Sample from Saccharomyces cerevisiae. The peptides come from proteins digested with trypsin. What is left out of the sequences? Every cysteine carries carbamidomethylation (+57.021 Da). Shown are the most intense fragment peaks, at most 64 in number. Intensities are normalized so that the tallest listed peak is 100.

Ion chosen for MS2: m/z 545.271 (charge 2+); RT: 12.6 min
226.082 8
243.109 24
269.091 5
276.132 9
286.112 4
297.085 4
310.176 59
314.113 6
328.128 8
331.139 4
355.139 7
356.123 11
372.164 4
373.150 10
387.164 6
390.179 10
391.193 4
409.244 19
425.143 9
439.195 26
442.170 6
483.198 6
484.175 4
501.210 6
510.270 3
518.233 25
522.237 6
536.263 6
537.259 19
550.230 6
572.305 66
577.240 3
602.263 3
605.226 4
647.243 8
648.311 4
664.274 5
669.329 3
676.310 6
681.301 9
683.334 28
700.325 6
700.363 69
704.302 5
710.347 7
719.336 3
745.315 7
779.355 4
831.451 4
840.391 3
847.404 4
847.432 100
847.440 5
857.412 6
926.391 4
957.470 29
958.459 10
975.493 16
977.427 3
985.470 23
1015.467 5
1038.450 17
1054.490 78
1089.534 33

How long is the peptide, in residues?
Number of residues: 8.

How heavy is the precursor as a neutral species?
Taking the proton mass 1.00728 off the m/z and then multiplying by 2 gives 1088.527 Da.

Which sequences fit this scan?
NQFQYVYK, 99%

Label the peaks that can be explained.
b2-NH3	226.082
b2	243.109
internal QF	276.132
y2	310.176
b3-H2O	372.164
b3-NH3	373.150
b3	390.179
internal QYV	391.193
y3	409.244
internal FQY	439.195
b4-NH3	501.210
b4	518.233
precursor-H2O++	536.263
y4	572.305
b5-NH3	664.274
b5	681.301
y5-NH3	683.334
y5	700.363
y6	847.432
b7-NH3	926.391
y7-NH3	958.459
y7	975.493
precursor	1089.534

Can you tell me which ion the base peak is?
Ion: y6. m/z: 847.432. Corresponds to the last 6 residues (FQYVYK), charge 1+.